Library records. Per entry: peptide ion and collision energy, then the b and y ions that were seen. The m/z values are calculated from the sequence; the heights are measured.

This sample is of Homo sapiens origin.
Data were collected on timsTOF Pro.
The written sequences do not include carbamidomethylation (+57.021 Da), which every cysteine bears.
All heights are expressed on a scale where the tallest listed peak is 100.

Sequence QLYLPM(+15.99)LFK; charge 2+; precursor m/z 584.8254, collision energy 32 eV
651.353, 100.00 y5
294.181, 43.95 y2
1040.585, 31.32 y8
764.438, 30.30 y6
242.150, 28.78 b2
405.213, 27.78 b3
407.265, 27.27 y3
615.350, 23.74 b5
554.301, 22.22 y4
518.297, 20.70 b4
927.501, 14.14 y7

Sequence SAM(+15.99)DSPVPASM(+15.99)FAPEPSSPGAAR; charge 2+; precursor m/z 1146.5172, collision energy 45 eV
471.267, 100.00 y5
704.292, 98.83 b7
872.382, 85.69 b9
1588.742, 70.21 y16
742.384, 67.87 y8
1039.517, 67.87 y11
558.299, 61.91 y6
508.171, 59.52 b5
645.331, 55.96 y7
968.480, 53.56 y10
421.139, 47.61 b4
1186.585, 40.48 y12
1324.555, 33.33 b13
1550.650, 13.10 b15

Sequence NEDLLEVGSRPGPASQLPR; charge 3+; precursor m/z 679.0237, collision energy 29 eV
725.892, 100.00 y14++
583.325, 55.18 y11++
661.370, 51.46 y13++
896.489, 36.52 y17++
782.434, 33.20 y15++
870.420, 31.96 b8
611.836, 30.71 y12++
359.120, 26.98 b3
838.976, 20.75 y16++
961.010, 20.75 y18++
585.288, 19.92 b5
825.458, 17.43 y8
385.256, 16.19 y3
472.204, 16.19 b4
813.399, 13.70 b7
922.510, 11.21 y9
244.093, 10.79 b2
714.330, 10.79 b6

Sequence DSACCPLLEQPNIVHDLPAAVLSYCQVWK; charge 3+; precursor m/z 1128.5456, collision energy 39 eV
434.134, 100.00 b4
333.192, 92.58 y2
943.485, 91.36 y16++
1234.126, 91.36 y21++
1395.736, 88.87 y24++
1151.054, 83.94 b21++
1251.112, 83.94 b23++
594.165, 79.00 b5
981.956, 77.78 b17++
1290.668, 75.29 y22++
970.445, 74.07 y7
711.366, 64.21 y12++
893.951, 62.94 y15++
1169.604, 62.94 y20++
720.350, 60.50 y5
560.319, 59.28 y4
1000.027, 58.01 y17++
1421.725, 58.01 y12
804.302, 54.30 b7
432.261, 51.86 y3
917.386, 50.63 b8
1207.596, 49.39 b22++
1083.529, 46.92 y8
1046.428, 40.75 b9
1101.520, 40.75 b20++
1475.751, 40.75 y25++
1253.635, 38.28 y10
1174.487, 35.79 b10
883.413, 32.10 y6
1105.575, 32.10 y19++

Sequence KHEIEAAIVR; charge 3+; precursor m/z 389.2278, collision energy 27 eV
458.309, 100.00 y4
274.187, 85.30 y2
387.271, 77.93 y3
496.282, 60.30 b9++
395.204, 47.07 b3
508.288, 36.77 b4
779.405, 33.81 b7
529.346, 29.42 y5

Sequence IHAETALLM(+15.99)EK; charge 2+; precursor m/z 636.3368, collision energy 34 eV
423.191, 100.00 y3
1021.523, 66.65 y9
251.150, 63.33 b2
451.230, 55.81 b4
322.187, 50.00 b3
536.275, 50.00 y4
821.444, 48.34 y7
736.399, 45.00 b7
649.359, 39.99 y5
720.396, 25.00 y6
950.486, 24.17 y8
552.278, 18.33 b5
623.315, 9.17 b6
849.483, 9.17 b8

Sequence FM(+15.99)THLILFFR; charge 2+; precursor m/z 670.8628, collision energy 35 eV
582.340, 100.00 y4
695.424, 86.77 y5
945.567, 81.05 y7
808.508, 73.58 y6
295.111, 63.77 b2
469.256, 54.00 y3
322.187, 37.94 y2
646.302, 37.35 b5
1046.615, 31.62 y8
872.470, 24.71 b7
759.386, 23.56 b6
533.218, 19.54 b4
1019.538, 16.09 b8
396.159, 14.37 b3

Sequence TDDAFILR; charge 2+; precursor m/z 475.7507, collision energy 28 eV
619.393, 100.00 y5
548.355, 68.55 y4
401.287, 52.25 y3
849.446, 26.98 y7
403.146, 24.16 b4
734.420, 21.35 y6

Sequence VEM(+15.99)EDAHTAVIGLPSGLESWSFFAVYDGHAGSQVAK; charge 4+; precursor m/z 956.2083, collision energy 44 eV
933.451, 100.00 b18++
635.293, 77.93 b12++
1220.582, 70.95 y23++
1302.644, 68.60 y13
550.240, 63.96 b10++
616.307, 63.96 y12++
589.330, 62.79 y6
445.277, 60.45 y4
740.361, 56.98 b14++
1231.607, 50.00 y12
1128.540, 47.68 y21++
660.367, 46.51 y7
691.835, 44.19 b13++
854.448, 30.22 y9
566.773, 27.91 y11++
1000.404, 27.91 b9
1269.578, 12.79 b12

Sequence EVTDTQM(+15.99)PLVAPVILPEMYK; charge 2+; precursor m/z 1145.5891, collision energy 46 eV
667.312, 100.00 y5
674.299, 80.13 b6
780.396, 66.02 y6
821.335, 62.84 b7
1031.471, 46.80 b9
1469.844, 44.24 y13
1201.577, 39.75 b11
1089.601, 37.82 y9
1160.638, 30.76 y10
1130.540, 25.00 b10
918.387, 21.79 b8
546.241, 21.15 b5
893.480, 21.15 y7
992.549, 16.66 y8
310.176, 7.69 y2
1259.707, 7.05 y11

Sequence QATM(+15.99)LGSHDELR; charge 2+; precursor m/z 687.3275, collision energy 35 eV
448.186, 100.00 b4
288.203, 91.55 y2
669.331, 81.69 y5
756.363, 81.69 y6
417.246, 76.07 y3
1086.452, 73.24 b10
301.151, 67.63 b3
957.409, 57.76 b9
926.469, 56.35 y8
1073.504, 40.84 y9
813.385, 32.40 y7
1174.552, 30.98 y10
532.273, 16.91 y4
1199.536, 15.49 b11

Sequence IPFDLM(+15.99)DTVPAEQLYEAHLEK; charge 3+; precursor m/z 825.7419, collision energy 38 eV
714.362, 100.00 y12++
445.224, 97.36 y7++
889.441, 73.39 y7
630.317, 59.57 y10++
473.239, 53.71 b4
726.378, 53.17 y6
211.144, 52.15 b2
1330.664, 43.63 y11
389.239, 43.09 y3
814.420, 41.48 y14++
1048.502, 40.97 b9
586.324, 39.89 b5
1165.057, 38.82 b20++
597.336, 37.77 y5
1002.525, 37.23 y8
1059.507, 36.69 y18++
565.796, 35.11 y9++
949.434, 34.03 b8
848.386, 33.52 b7
945.451, 33.52 y16++
1100.535, 32.98 b19++
733.359, 31.37 b6
501.766, 30.32 y8++
1145.555, 29.79 b10
1216.592, 29.25 b11
526.298, 23.94 y4
1259.627, 21.28 y10
1130.584, 19.68 y9
1473.693, 14.37 b13
1427.717, 12.23 y12
763.896, 6.38 y13++
1586.777, 5.85 b14
276.155, 5.32 y2
1345.634, 5.32 b12